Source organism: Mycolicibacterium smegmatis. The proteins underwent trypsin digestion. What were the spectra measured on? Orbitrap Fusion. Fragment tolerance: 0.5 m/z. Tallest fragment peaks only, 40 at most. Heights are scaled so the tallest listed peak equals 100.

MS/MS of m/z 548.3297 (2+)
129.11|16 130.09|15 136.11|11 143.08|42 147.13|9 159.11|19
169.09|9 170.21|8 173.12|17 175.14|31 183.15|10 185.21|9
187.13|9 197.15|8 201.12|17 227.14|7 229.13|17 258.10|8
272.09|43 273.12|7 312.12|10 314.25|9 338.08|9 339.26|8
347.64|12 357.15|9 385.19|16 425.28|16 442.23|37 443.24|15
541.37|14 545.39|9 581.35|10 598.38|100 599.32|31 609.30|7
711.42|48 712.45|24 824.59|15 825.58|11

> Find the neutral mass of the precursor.
Multiplying (m/z − 1.00728) by 2 gives a neutral mass of 1094.645 Da.

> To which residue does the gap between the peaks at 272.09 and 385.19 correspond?
Gap: 113.10 | Match: leucine or isoleucine (L/I) | Residue mass: 113.08

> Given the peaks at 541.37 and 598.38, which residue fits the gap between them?
The separation is 57.01, consistent with glycine (G) at residue mass 57.02.

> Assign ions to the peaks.
y1 +R 175.14, y4 +PVA 442.23, y5 +V 541.37, y6 +G 598.38, y7 +L 711.42, y8 +L 824.59, b2 +AA 143.08, b3 +E 272.09, b4 +L 385.19, y2-NH3 229.13, y4-NH3 425.28, y6-NH3 581.35, a4 357.15, y4+i 443.24, y6+i 599.32, y7+i 712.45

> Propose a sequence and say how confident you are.
AAELLGVPVAR
Posterior probability: 99%